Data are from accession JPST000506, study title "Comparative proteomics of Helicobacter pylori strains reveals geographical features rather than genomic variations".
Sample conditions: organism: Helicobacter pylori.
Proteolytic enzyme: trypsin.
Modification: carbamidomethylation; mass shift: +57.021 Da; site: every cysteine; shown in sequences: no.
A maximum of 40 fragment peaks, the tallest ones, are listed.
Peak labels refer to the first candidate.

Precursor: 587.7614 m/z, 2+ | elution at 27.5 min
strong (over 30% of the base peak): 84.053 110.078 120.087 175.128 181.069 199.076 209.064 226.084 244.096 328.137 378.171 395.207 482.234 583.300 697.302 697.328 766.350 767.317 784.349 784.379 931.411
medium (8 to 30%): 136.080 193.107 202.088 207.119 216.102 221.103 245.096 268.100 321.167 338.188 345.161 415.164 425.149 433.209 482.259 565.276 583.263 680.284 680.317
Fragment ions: y2 +YR 338.188, y3 +G 395.207, y4 +S 482.234, y6 +NT 697.328, y7 +S 784.349, y8 +F 931.411, b2 +EN 244.096, y3-17 378.171, y5-18 565.276, y7-18 766.350, y7-17 767.317, b2-18 226.084, a2 216.102
ID: ENFSNTSGYR (confidence 0.99)
PTMs: none
Formula: C49H71N15O19
Mass error: +2.7 ppm
Backbone bonds with an ion: 6 of 9
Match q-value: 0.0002